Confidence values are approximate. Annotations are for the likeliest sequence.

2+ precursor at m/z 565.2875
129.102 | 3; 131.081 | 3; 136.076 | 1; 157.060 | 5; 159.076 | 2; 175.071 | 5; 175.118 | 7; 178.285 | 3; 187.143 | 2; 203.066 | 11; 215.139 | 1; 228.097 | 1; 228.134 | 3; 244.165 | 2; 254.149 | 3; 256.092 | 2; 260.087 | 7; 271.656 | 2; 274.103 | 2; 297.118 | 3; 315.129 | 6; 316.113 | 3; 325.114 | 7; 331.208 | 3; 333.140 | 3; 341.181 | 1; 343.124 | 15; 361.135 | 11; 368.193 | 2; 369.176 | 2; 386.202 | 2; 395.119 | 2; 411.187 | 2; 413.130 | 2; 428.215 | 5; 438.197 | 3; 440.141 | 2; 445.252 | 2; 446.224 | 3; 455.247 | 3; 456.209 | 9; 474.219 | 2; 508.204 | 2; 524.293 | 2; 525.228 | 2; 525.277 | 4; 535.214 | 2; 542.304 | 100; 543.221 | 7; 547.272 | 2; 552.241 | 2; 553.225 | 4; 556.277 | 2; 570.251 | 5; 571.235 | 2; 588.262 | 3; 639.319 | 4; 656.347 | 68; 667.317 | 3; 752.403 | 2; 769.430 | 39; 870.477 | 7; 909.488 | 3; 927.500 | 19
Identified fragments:
ion	m/z
y1 +R	175.118
y3 +GV	331.208
y4 +N	445.252
y5 +P	542.304
y5++	271.656
y6 +N	656.347
y7 +L	769.430
y8 +T	870.477
y9 +G	927.500
b2 +SD	203.066
b3 +G	260.087
b4 +T	361.135
b5 +L	474.219
b6 +N	588.262
y5-NH3	525.277
y6-NH3	639.319
y7-NH3	752.403
y9-H2O	909.488
y9-H2O++	455.247
b4-H2O	343.124
b5-H2O	456.209
b6-H2O	570.251
b6-NH3	571.235
a2	175.071
a4	333.140
a5	446.224
precursor-H2O++	556.277
int GT-CO	131.081
int GT	159.076
int TL-CO	187.143
int TL	215.139
int LN	228.134
int DGT-H2O	256.092
int DGT	274.103
int PNGV	368.193
int GTLN	386.202
Possible sequences:
#1 SDGTLNPNGVR (strong, 90%)
Chemical formula: C45H76N16O18; Calculated monoisotopic mass: 1128.5523 Da; Precursor mass error: +7.2 ppm; Intensity explained: 82%; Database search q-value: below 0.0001; Source protein: Acetoacetyl-CoA synthetase (AACS, Q86V21); Protein positions: 540-550; Organism: Homo sapiens; Order taken from the database: S1-D2, G9-V10

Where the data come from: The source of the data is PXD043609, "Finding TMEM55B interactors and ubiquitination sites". Species: Homo sapiens. The study asks how the lysosomal protein TMEM55B coordinates cellular responses to oxidative stress. GFP-tagged TMEM55B (wild type or the PPXY-motif mutant P66A) was immunoprecipitated from U2OS cells treated with or without sodium arsenite, and the interactors and ubiquitination sites of TMEM55B were identified by mass spectrometry. Sample details: strain: U2OS; material: cells; genotype: overexpression of TMEM55B-GFP; extract: GFP immunoprecipitation, gel bands. The peptides result from digestion with trypsin. Instrument used: Orbitrap Fusion Lumos. Fragmentation used: HCD.